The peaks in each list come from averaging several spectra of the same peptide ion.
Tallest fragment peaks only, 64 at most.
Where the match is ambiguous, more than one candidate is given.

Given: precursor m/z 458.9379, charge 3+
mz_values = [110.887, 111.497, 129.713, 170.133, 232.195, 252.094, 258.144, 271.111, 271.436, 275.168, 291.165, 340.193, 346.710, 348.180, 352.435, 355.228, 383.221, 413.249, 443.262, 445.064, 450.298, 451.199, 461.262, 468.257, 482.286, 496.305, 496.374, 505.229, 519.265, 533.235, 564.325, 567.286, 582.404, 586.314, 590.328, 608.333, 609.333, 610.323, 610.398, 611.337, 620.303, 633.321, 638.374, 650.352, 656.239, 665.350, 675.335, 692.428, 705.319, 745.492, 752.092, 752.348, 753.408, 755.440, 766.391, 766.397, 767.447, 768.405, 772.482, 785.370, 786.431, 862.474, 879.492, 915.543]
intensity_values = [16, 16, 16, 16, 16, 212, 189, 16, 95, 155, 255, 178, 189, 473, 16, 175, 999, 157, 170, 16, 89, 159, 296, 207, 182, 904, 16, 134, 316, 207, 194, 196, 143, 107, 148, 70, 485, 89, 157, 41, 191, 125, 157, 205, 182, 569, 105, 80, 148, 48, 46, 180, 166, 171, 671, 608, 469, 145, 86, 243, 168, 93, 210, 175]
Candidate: IPATIITGFLGSGK
Conf.: firm, 99%
Elemental formula: C64H107N15O18 | Calculated mass: 1373.7919 Da | Share of listed intensity explained: 44% | Backbone bonds with an ion: 8 of 13
Fragment matches: y3 (291.165); y4 (348.180); y5 (461.262); y6 (608.333); y7 (665.350); y8 (766.397); y9 (879.492); b4 (383.221); b5 (496.305); b8 (767.447); y5-H2O (443.262); y6-H2O (590.328); b7-H2O (692.428); a4 (355.228); LGS internal (258.144)

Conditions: The sample was obtained from Zea mays. Fragmentation method: CID.